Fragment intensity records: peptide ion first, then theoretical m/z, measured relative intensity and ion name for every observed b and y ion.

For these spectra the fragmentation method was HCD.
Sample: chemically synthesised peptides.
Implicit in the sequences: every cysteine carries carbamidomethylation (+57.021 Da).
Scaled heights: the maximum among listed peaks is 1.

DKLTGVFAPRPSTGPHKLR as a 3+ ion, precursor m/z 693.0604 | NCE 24
Mz 860.984 | y 1.00 | assignment y16++; Mz 917.526 | y 0.80 | assignment y17++; Mz 810.460 | y 0.52 | assignment y15++; Mz 732.415 | y 0.36 | assignment y13++; Mz 244.129 | y 0.21 | assignment b2+
Mz 357.213 | y 0.19 | assignment b3+; Mz 658.881 | y 0.10 | assignment y12++; Mz 781.949 | y 0.09 | assignment y14++; Mz 458.261 | y 0.08 | assignment b4+; Mz 623.362 | y 0.08 | assignment y11++
Mz 614.351 | y 0.06 | assignment b6+; Mz 175.119 | y 0.03 | assignment y1+; Mz 515.282 | y 0.02 | assignment b5+; Mz 543.309 | y 0.02 | assignment b10++; Mz 761.419 | y 0.02 | assignment b7+
Mz 832.456 | y 0.02 | assignment b8+; Mz 992.564 | y 0.01 | assignment y9+

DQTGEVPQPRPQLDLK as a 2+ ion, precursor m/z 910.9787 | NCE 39
Mz 1191.684 | y 1.00 | assignment y10+; Mz 244.093 | y 0.59 | assignment b2+; Mz 966.573 | y 0.24 | assignment y8+; Mz 147.113 | y 0.22 | assignment y1+; Mz 260.197 | y 0.19 | assignment y2+
Mz 1290.753 | y 0.16 | assignment y11+; Mz 345.140 | y 0.13 | assignment b3+; Mz 713.419 | y 0.13 | assignment y6+; Mz 531.205 | y 0.10 | assignment b5+; Mz 1476.817 | y 0.10 | assignment y13+
Mz 1561.760 | y 0.08 | assignment b14+; Mz 402.162 | y 0.06 | assignment b4+; Mz 596.346 | y 0.06 | assignment y10++; Mz 488.308 | y 0.05 | assignment y4+; Mz 1094.632 | y 0.05 | assignment y9+
Mz 1577.865 | y 0.05 | assignment y14+; Mz 375.224 | y 0.04 | assignment y3+; Mz 630.273 | y 0.02 | assignment b6+; Mz 1446.734 | y 0.02 | assignment b13+

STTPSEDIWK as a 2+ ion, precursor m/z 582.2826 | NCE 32
Mz 874.430 | y 1.00 | assignment y7+; Mz 437.719 | y 0.68 | assignment y7++; Mz 777.378 | y 0.30 | assignment y6+; Mz 975.478 | y 0.23 | assignment y8+; Mz 333.192 | y 0.22 | assignment y2+
Mz 147.113 | y 0.19 | assignment y1+; Mz 189.087 | y 0.17 | assignment b2+; Mz 446.276 | y 0.11 | assignment y3+; Mz 488.243 | y 0.07 | assignment y8++; Mz 690.346 | y 0.07 | assignment y5+
Mz 561.303 | y 0.04 | assignment y4+

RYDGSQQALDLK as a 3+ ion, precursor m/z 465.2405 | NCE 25
Mz 559.345 | y 1.00 | assignment y5+; Mz 579.252 | y 0.73 | assignment b5+; Mz 260.197 | y 0.70 | assignment y2+; Mz 492.220 | y 0.60 | assignment b4+; Mz 687.404 | y 0.53 | assignment y6+
Mz 488.308 | y 0.45 | assignment y4+; Mz 707.311 | y 0.41 | assignment b6+; Mz 147.113 | y 0.29 | assignment y1+; Mz 375.224 | y 0.26 | assignment y3+; Mz 435.199 | y 0.18 | assignment b3+
Mz 354.159 | y 0.15 | assignment b6++; Mz 418.188 | y 0.14 | assignment b7++; Mz 835.369 | y 0.10 | assignment b7+; Mz 453.707 | y 0.09 | assignment b8++; Mz 290.130 | y 0.06 | assignment b5++
Mz 320.172 | y 0.06 | assignment b2+; Mz 815.462 | y 0.03 | assignment y7+; Mz 906.406 | y 0.03 | assignment b8+; Mz 244.658 | y 0.02 | assignment y4++; Mz 344.205 | y 0.02 | assignment y6++
Mz 408.235 | y 0.02 | assignment y7++

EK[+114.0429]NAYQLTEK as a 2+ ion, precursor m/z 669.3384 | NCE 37
Mz 966.489 | y 1.00 | assignment y8+; Mz 377.203 | y 0.99 | assignment y3+; Mz 781.409 | y 0.90 | assignment y6+; Mz 490.287 | y 0.80 | assignment y4+; Mz 147.113 | y 0.63 | assignment y1+
Mz 852.446 | y 0.63 | assignment y7+; Mz 276.155 | y 0.42 | assignment y2+; Mz 618.346 | y 0.41 | assignment y5+; Mz 372.188 | y 0.15 | assignment b2+; Mz 486.231 | y 0.11 | assignment b3+
Mz 557.268 | y 0.05 | assignment b4+

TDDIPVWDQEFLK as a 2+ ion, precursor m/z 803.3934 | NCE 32
Mz 332.109 | y 1.00 | assignment b3+; Mz 1161.594 | y 0.62 | assignment y9+; Mz 965.473 | y 0.21 | assignment y7+; Mz 217.082 | y 0.16 | assignment b2+; Mz 581.301 | y 0.09 | assignment y9++
Mz 779.393 | y 0.08 | assignment y6+; Mz 664.366 | y 0.07 | assignment y5+; Mz 1064.541 | y 0.06 | assignment y8+; Mz 407.265 | y 0.03 | assignment y3+; Mz 445.193 | y 0.03 | assignment b4+
Mz 536.308 | y 0.03 | assignment y4+; Mz 147.113 | y 0.02 | assignment y1+; Mz 260.197 | y 0.02 | assignment y2+

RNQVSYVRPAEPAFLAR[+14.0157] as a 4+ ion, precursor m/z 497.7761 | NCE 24
Mz 650.841 | y 1.00 | assignment b11++; Mz 734.886 | y 0.40 | assignment b13++; Mz 520.324 | y 0.35 | assignment y4+; Mz 344.711 | y 0.21 | assignment y6++; Mz 373.256 | y 0.19 | assignment y3+
Mz 745.909 | y 0.15 | assignment y13++; Mz 260.172 | y 0.11 | assignment y2+; Mz 399.210 | y 0.11 | assignment b3+; Mz 260.666 | y 0.09 | assignment y4++; Mz 591.361 | y 0.08 | assignment y5+
Mz 702.393 | y 0.08 | assignment y12++; Mz 808.421 | y 0.08 | assignment b14++; Mz 688.414 | y 0.07 | assignment y6+; Mz 293.159 | y 0.05 | assignment b5++; Mz 586.320 | y 0.04 | assignment b10++
Mz 620.862 | y 0.04 | assignment y11++; Mz 187.132 | y 0.02 | assignment y3++; Mz 189.135 | y 0.02 | assignment y1+; Mz 200.109 | y 0.02 | assignment b3++; Mz 249.643 | y 0.02 | assignment b4++
Mz 434.230 | y 0.02 | assignment b11+++; Mz 497.609 | y 0.02 | assignment y13+++; Mz 585.310 | y 0.02 | assignment b5+

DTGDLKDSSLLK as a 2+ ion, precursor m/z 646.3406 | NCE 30
Mz 147.113 | y 1.00 | assignment y1+; Mz 588.827 | y 0.99 | assignment y11++; Mz 389.130 | y 0.62 | assignment b4+; Mz 790.467 | y 0.61 | assignment y7+; Mz 662.372 | y 0.59 | assignment y6+
Mz 538.303 | y 0.57 | assignment y10++; Mz 260.197 | y 0.51 | assignment y2+; Mz 217.082 | y 0.44 | assignment b2+; Mz 1075.599 | y 0.39 | assignment y10+; Mz 1032.484 | y 0.37 | assignment b10+
Mz 903.551 | y 0.35 | assignment y8+; Mz 547.345 | y 0.31 | assignment y5+; Mz 919.400 | y 0.29 | assignment b9+; Mz 452.279 | y 0.22 | assignment y8++; Mz 502.214 | y 0.22 | assignment b5+
Mz 745.336 | y 0.22 | assignment b7+; Mz 274.103 | y 0.17 | assignment b3+; Mz 509.793 | y 0.12 | assignment y9++; Mz 630.309 | y 0.12 | assignment b6+; Mz 1145.568 | y 0.12 | assignment b11+
Mz 460.313 | y 0.07 | assignment y4+; Mz 1018.578 | y 0.07 | assignment y9+; Mz 832.368 | y 0.06 | assignment b8+; Mz 373.281 | y 0.05 | assignment y3+; Mz 395.737 | y 0.05 | assignment y7++

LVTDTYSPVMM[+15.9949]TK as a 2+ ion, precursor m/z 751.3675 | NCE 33
Mz 722.358 | y 1.00 | assignment y6+; Mz 213.160 | y 0.77 | assignment b2+; Mz 809.390 | y 0.72 | assignment y7+; Mz 1289.575 | y 0.49 | assignment y11+; Mz 526.236 | y 0.40 | assignment y4+
Mz 972.453 | y 0.38 | assignment y8+; Mz 395.196 | y 0.26 | assignment y3+; Mz 1073.501 | y 0.26 | assignment y9+; Mz 1188.527 | y 0.20 | assignment y10+; Mz 248.160 | y 0.13 | assignment y2+
Mz 147.113 | y 0.10 | assignment y1+; Mz 314.207 | y 0.10 | assignment b3+; Mz 530.282 | y 0.07 | assignment b5+; Mz 429.234 | y 0.06 | assignment b4+; Mz 361.682 | y 0.04 | assignment y6++
Mz 625.305 | y 0.04 | assignment y5+; Mz 405.198 | y 0.03 | assignment y7++; Mz 645.291 | y 0.02 | assignment y11++

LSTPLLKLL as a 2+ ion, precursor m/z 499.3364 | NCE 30
Mz 348.755 | y 1.00 | assignment y6++; Mz 696.502 | y 1.00 | assignment y6+; Mz 132.102 | y 0.42 | assignment y1+; Mz 399.278 | y 0.32 | assignment y7++; Mz 753.487 | y 0.31 | assignment b7+
Mz 201.123 | y 0.28 | assignment b2+; Mz 797.549 | y 0.22 | assignment y7+; Mz 486.365 | y 0.20 | assignment y4+; Mz 599.449 | y 0.20 | assignment y5+; Mz 884.582 | y 0.15 | assignment y8+
Mz 866.571 | y 0.14 | assignment b8+; Mz 245.186 | y 0.12 | assignment y2+; Mz 433.789 | y 0.04 | assignment b8++; Mz 399.224 | y 0.02 | assignment b4+; Mz 302.171 | y 0.01 | assignment b3+
Mz 377.247 | y 0.01 | assignment b7++

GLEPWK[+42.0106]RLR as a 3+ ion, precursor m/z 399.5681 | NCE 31
Mz 449.275 | y 1.00 | assignment y6++; Mz 513.796 | y 0.33 | assignment y7++; Mz 400.748 | y 0.13 | assignment y5++; Mz 171.113 | y 0.12 | assignment b2+; Mz 175.119 | y 0.08 | assignment y1+
Mz 307.708 | y 0.05 | assignment y4++; Mz 288.203 | y 0.03 | assignment y2+; Mz 614.410 | y 0.02 | assignment y4+; Mz 800.489 | y 0.02 | assignment y5+; Mz 222.656 | y 0.01 | assignment y3++

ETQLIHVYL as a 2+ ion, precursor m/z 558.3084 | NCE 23
Mz 644.377 | y 1.00 | assignment y5+; Mz 531.293 | y 0.85 | assignment y4+; Mz 757.461 | y 0.68 | assignment y6+; Mz 132.102 | y 0.61 | assignment y1+; Mz 295.165 | y 0.50 | assignment y2+
Mz 885.519 | y 0.44 | assignment y7+; Mz 821.452 | y 0.38 | assignment b7+; Mz 984.515 | y 0.27 | assignment b8+; Mz 231.098 | y 0.22 | assignment b2+; Mz 443.263 | y 0.22 | assignment y7++
Mz 472.240 | y 0.16 | assignment b4+; Mz 492.761 | y 0.16 | assignment b8++; Mz 359.156 | y 0.14 | assignment b3+; Mz 493.787 | y 0.11 | assignment y8++; Mz 722.383 | y 0.08 | assignment b6+
Mz 411.229 | y 0.07 | assignment b7++; Mz 585.324 | y 0.07 | assignment b5+; Mz 394.234 | y 0.06 | assignment y3+; Mz 986.567 | y 0.04 | assignment y8+; Mz 379.234 | y 0.02 | assignment y6++